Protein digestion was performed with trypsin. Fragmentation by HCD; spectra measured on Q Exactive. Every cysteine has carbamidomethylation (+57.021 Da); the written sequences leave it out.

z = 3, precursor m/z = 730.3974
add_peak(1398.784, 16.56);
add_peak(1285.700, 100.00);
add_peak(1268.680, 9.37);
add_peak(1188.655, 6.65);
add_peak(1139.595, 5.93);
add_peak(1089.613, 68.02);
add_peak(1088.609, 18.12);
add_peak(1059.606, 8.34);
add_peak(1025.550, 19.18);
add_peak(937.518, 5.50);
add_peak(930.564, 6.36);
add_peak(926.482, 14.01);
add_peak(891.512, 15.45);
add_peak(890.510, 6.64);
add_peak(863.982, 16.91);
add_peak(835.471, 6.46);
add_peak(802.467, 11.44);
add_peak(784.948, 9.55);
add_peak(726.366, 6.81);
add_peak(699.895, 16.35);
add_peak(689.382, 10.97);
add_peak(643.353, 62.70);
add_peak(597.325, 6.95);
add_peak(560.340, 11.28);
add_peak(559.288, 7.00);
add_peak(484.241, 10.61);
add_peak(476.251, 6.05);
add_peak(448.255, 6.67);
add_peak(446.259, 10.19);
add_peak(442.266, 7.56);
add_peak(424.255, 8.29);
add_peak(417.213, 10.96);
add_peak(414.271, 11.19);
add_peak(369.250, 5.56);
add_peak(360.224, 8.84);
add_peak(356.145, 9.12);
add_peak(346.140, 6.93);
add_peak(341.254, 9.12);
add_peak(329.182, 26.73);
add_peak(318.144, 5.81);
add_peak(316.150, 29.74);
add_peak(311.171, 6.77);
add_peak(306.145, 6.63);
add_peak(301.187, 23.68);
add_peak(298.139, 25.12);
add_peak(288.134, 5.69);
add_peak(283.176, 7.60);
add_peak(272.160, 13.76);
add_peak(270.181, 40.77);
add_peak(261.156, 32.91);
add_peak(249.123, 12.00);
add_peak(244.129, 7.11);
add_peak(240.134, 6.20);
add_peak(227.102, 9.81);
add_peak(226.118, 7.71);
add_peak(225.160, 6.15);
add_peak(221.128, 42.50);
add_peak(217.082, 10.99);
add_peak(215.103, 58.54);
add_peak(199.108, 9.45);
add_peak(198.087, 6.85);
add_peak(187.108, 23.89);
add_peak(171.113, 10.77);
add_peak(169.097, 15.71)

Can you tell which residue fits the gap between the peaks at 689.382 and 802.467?
Measured gap 113.085 versus residue mass 113.084: a match to leucine or isoleucine (L/I).

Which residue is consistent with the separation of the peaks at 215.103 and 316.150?
The gap equals 101.047 and corresponds to threonine (T), which has a residue mass of 101.048.

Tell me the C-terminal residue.
Lysine (K)

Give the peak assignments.
261.156 y2 +NK | 360.224 y3 +V | 560.340 y5 +SL | 689.382 y6 +E | 802.467 y7 +I | 930.564 y8 +K | 1059.606 y9 +E | 1188.655 y10 +E | 1285.700 y11 +P | 643.353 y11++ | 1398.784 y12 +I | 699.895 y12++ | 784.948 y14++ +GI | 835.471 y15++ +T | 863.982 y16++ +G | 937.518 y17++ +F | 215.103 b2 +VD | 316.150 b3 +T | 244.129 y2-NH3 | 272.160 y5-NH3++ | 1268.680 y11-NH3 | 298.139 b3-H2O | 187.108 a2 | 171.113 GI internal | 199.108 PE-CO internal | 217.082 DT internal | 221.128 TF-CO internal | 227.102 PE internal | 249.123 TF internal | 288.134 TFG-H2O internal | 306.145 TFG internal | 329.182 GTGI internal | 356.145 PEE internal | 484.241 PEEK internal | 597.325 PEEKI internal | 726.366 PEEKIE internal

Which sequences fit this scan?
1. VDTFGTGIIPEEKIESLVNK 99%

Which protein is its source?
S-adenosylmethionine synthase (metK, A3DHM4, Acetivibrio thermocellus), residues 324 to 343.

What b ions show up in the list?
b2 and b3.

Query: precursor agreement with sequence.
theoretical_mz=730.3948; error=+3.5 ppm.